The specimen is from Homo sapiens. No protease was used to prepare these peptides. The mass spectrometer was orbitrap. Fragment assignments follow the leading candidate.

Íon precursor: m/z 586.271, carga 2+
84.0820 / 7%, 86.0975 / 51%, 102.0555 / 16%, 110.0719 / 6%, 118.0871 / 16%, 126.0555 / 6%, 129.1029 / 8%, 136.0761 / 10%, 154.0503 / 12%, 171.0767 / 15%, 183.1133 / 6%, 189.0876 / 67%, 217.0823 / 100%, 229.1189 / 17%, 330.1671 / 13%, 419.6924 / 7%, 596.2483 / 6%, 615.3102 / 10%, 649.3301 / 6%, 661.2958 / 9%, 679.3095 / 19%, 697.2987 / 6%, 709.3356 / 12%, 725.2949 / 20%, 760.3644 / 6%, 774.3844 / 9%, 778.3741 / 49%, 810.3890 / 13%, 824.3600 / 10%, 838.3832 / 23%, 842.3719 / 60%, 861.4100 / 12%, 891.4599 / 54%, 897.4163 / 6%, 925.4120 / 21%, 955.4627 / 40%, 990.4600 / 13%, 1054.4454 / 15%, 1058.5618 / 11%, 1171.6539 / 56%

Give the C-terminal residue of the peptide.
The residue is valine (V).

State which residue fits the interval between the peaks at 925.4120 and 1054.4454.
The match is glutamate (E): gap 129.0334, residue mass 129.0426.

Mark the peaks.
y_1+ (118.0871) | y_5+ (679.3095) | y_6+ (842.3719) | y_7+ (955.4627) | b_2+ (217.0823) | b_3+ (330.1671) | b_5+ (649.3301) | b_7+ (925.4120) | b_8+ (1054.4454) | y_2-H2O+ (229.1189) | y_5-CH4SO+ (615.3102) | y_5-H2O+ (661.2958) | y_6-CH4SO+ (778.3741) | y_6-H2O+ (824.3600) | y_7-CH4SO+ (891.4599) | b_7-CH4SO+ (861.4100) | b_8-CH4SO+ (990.4600) | a_2+ (189.0876) | a_7+ (897.4163) | internal YRM(ox)E (596.2483) | imm. L/I (86.0975) | imm. E (102.0555) | imm. Y (136.0761)

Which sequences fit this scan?
SEIYRM(ox)EEV
Posterior probability: 0.95

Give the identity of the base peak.
m/z 217.0823 corresponds to b_2+, i.e. the first 2 residues (SE), charge 1+.

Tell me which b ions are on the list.
b2, b3, b5, b7 and b8.

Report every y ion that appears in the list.
y1, y5, y6 and y7.